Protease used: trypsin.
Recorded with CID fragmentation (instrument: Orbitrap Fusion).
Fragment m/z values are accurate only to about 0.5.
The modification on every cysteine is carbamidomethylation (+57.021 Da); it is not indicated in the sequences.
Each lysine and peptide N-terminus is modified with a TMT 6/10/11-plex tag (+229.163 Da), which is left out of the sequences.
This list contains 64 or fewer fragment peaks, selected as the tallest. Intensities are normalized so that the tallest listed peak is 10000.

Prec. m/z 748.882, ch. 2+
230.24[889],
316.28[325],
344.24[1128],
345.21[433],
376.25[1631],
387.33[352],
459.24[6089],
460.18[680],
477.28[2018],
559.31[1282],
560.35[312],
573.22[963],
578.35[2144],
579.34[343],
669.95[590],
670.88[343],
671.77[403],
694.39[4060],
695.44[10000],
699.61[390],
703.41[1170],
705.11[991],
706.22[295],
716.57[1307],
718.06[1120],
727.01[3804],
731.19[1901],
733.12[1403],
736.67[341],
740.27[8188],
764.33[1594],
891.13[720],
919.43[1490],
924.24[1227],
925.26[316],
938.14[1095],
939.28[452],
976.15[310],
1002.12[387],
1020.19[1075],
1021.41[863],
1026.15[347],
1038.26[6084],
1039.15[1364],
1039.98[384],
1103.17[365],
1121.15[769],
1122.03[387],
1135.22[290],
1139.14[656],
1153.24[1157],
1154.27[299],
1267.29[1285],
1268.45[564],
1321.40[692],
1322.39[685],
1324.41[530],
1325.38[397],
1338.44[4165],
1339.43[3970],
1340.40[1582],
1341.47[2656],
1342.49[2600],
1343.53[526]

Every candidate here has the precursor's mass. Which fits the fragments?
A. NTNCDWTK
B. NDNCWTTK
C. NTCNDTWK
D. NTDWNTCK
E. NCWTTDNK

The answer is NDNCWTTK, option B. Matched b and y fragment ions: 8 for A, 14 for B, 4 for C, 5 for D and 5 for E.

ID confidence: very strong
Ion assignments: 740.27: precursor-H2O^2+; 459.24: b2; 1038.26: y6; 578.35: y3; 477.28: y2; 376.25: y1; 764.33: y4; 919.43: b5; 733.12: b4; 1039.15: y6 iso1; 924.24: y5; 1153.24: y7; 344.24: b1; 1020.19: b6; 573.22: b3; 579.34: y3 iso1; 316.28: a1; 925.26: y5 iso1; 1154.27: y7 iso1